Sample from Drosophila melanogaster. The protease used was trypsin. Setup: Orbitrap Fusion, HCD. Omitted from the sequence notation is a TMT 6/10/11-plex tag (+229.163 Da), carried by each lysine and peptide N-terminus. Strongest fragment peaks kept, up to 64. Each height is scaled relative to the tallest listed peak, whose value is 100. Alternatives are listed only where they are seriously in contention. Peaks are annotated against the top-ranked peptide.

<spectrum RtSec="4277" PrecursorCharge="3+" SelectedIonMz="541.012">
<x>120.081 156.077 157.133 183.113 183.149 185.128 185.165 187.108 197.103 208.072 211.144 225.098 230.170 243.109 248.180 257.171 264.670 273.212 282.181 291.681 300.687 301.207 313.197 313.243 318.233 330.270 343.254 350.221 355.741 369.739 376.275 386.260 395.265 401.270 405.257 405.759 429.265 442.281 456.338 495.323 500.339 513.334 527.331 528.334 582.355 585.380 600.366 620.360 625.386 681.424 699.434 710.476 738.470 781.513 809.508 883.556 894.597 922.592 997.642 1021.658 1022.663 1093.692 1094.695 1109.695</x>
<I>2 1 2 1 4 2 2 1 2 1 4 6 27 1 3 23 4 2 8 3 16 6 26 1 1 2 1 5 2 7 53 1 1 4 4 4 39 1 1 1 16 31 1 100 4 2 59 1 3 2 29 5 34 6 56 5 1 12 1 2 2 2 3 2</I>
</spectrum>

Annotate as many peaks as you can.
  528.334 b(3)
  600.366 y(3)
  809.508 b(6)
  376.275 y(1)
  429.265 b(2)
  738.470 b(5)
  513.334 y(2)
  699.434 y(4)
  230.170 tag ion
  257.171 y(2)²⁺
  300.687 y(3)²⁺
  500.339 a(3)
  922.592 b(7)
  282.181 PLA internal
  301.207 b(1)
  225.098 SH internal
  781.513 a(6)
  710.476 a(5)
  883.556 y(6)
  350.221 y(4)²⁺
  183.149 PL-CO internal
  211.144 PL internal
  582.355 y(3)-H2O
  401.270 a(2)
  625.386 b(4)
  291.681 y(3)-H2O²⁺
  273.212 a(1)
  185.128 LA internal
  197.103 SH-CO internal
  157.133 LA-CO internal
  681.424 y(4)-H2O
  1021.658 b(8)
  1093.692 y(8)
  894.597 a(7)
  187.108 VS internal
  395.265 PLAI internal
  495.323 y(2)-H2O
  442.281 y(6)²⁺

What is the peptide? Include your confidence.
#1 AQVPLAIVSHK (very high)

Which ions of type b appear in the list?
b1, b2, b3, b4, b5, b6, b7 and b8.

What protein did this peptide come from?
NADH dehydrogenase [ubiquinone] 1 beta subcomplex subunit 9 (ND-B22, Q9VJZ4), residues 2 to 12.

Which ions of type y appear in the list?
y1, y2, y3, y4, y6 and y8.